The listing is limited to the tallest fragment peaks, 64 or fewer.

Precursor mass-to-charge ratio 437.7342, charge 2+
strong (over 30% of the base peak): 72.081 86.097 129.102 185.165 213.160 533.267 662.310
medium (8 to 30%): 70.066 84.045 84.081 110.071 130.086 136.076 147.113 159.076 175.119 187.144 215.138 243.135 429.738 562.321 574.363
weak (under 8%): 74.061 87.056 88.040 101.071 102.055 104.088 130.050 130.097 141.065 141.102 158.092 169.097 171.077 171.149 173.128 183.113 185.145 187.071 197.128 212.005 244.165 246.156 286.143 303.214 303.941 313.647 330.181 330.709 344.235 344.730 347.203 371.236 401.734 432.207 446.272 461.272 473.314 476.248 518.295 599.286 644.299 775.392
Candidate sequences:
1) VLEGETAR, 99%
Theoretical neutral mass: 873.4556 Da | Explained intensity: 62% | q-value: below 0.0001 | Protein: Titin (Ttn, A2ASS6) | Protein positions: 1858-1865
Assignments:
ion	m/z
imm L/I	86.097
a2	185.165
imm V	72.081
y6	662.310
y5	533.267
b2	213.160
y1	175.119
int. LE-CO	215.138
imm E-H2O	84.045
int. EG-CO	159.076
int. LE	243.135
y3	347.203
imm E	102.055
y7	775.392
int. EG	187.071
imm T	74.061
y2	246.156
y6-H2O	644.299
y4	476.248
y3-NH3	330.181
y1-NH3	158.092

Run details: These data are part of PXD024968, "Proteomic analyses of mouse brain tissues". The material is from Mus musculus. Digestion: trypsin. Instrument = Q Exactive HF; fragmentation = HCD.